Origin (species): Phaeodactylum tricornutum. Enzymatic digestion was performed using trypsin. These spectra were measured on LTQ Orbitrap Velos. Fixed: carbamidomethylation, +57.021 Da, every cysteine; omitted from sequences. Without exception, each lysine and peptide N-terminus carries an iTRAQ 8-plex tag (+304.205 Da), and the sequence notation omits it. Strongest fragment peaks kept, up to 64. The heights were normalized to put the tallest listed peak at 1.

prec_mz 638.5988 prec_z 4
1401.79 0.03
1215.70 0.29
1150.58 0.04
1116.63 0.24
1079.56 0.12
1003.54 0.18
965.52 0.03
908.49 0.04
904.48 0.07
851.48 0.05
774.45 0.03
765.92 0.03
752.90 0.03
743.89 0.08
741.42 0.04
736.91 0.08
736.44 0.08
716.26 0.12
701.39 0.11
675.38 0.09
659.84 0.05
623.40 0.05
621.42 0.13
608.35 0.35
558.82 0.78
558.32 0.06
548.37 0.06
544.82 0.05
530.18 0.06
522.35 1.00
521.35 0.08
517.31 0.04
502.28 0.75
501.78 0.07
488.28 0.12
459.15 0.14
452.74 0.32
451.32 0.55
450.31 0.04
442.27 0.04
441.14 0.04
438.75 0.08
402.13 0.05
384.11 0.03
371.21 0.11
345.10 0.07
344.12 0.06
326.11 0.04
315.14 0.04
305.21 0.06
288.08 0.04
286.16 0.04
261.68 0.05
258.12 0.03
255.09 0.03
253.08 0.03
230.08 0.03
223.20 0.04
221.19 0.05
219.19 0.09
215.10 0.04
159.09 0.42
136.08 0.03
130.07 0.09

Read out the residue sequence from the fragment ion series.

From precursor m/z 638.5988 and charge 4+, the neutral mass comes to 2550.366 Da.

The y-ion series, read from the C-terminus, with a start of 19.018 (water plus a proton):
y1 451.32: +432.30 = K(+304.21)
y2 522.35: +71.03 = A
y3 621.42: +99.07 = V
y4 736.44: +115.02 = D
y5 851.48: +115.04 = D
y6 908.49: +57.01 = G
y7 965.52: +57.03 = G
y ion 1079.56: +114.04 = a mass that would fit N, or G + G
y ion 1150.58: +71.02 = A
Whole peptide (MH+) minus the last y ion: 1400.79 = an unassigned stretch

b fragments, read from the N-terminus, starting with one proton (1.007):
b1 442.27: +441.26 = H with the terminal +304.21
b ion 741.42: +299.15 = a gap that fits L/I + W (order open)
b ion 904.48: +163.06 = Y
b ion 1003.54: +99.06 = V
b ion 1116.63: +113.09 = L/I
b ion 1215.70: +99.07 = V
b ion 1401.79: +186.09 = W

From these steps alone: H<gap 299.15>YVLVWA<gap 114.04>GGDDVAK. Read L as L or I.

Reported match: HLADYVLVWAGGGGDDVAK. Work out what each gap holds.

299.15 = LAD (calculated 299.148)
114.04 = GG (calculated 114.043)
Calculated mass 2550.369 Da; observed 2550.366 Da.

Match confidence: very strong, 99%
Matched peaks: 136.08 [immonium Y], 159.09 [immonium W], 215.10 [internal-DV], 230.08 [internal-GGD], 258.12 [internal-WA], 261.68 [y2++], 286.16 [internal-VW], 288.08 [internal-GDD], 305.21 [cleaved tag], 315.14 [internal-WAG], 345.10 [internal-GGDD], 371.21 [b4++], 442.27 [b1+], 451.32 [y1+], 452.74 [b5++], 502.28 [b6++], 522.35 [y2+], 558.82 [b7++], 608.35 [b8++], 621.42 [y3+], 659.84 [y11-H2O++], 701.39 [b9++], 736.44 [y4+], 736.91 [b10++], 741.42 [b4+], 851.48 [y5+], 904.48 [b5+], 908.49 [y6+], 965.52 [y7+], 1003.54 [b6+], 1079.56 [y9+], 1116.63 [b7+], 1150.58 [y10+], 1215.70 [b8+], 1401.79 [b9+]